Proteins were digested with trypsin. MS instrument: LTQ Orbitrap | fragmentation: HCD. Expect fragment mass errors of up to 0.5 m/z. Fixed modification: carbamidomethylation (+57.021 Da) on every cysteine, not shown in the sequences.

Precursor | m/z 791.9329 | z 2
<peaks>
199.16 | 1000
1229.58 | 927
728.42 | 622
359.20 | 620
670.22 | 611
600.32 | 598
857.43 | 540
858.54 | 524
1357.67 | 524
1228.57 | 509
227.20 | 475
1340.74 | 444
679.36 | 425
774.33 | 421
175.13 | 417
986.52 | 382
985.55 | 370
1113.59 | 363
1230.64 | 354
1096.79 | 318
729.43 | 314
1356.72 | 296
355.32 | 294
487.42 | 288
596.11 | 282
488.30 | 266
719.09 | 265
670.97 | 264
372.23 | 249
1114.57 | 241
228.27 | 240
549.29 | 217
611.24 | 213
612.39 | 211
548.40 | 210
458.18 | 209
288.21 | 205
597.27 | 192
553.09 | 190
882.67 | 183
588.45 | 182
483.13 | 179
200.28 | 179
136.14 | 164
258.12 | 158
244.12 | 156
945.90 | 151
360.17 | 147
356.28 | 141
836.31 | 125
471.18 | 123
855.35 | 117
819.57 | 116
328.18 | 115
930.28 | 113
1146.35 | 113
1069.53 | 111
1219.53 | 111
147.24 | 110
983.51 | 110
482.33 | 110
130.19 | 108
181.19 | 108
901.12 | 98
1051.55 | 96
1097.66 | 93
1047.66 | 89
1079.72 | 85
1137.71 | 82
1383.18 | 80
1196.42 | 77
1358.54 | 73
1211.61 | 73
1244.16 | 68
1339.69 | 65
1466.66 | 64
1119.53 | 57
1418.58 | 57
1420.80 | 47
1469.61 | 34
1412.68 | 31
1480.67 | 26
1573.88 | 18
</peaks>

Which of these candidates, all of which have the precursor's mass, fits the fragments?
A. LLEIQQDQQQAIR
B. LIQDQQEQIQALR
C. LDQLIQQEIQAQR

B, that is, LIQDQQEQIQALR.

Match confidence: 99%
Identified fragments: 175.13 y1; 199.16 a2; 227.20 b2; 288.21 y2; 355.32 b3; 359.20 y3; 360.17 y3 isotope; 487.42 y4; 548.40 y9-18^2+; 600.32 y5; 728.42 y6; 729.43 y6 isotope; 855.35 b7; 857.43 y7; 983.51 b8; 985.55 y8; 1113.59 y9; 1114.57 y9 isotope; 1211.61 y10-17; 1228.57 y10; 1339.69 y11-17; 1356.72 y11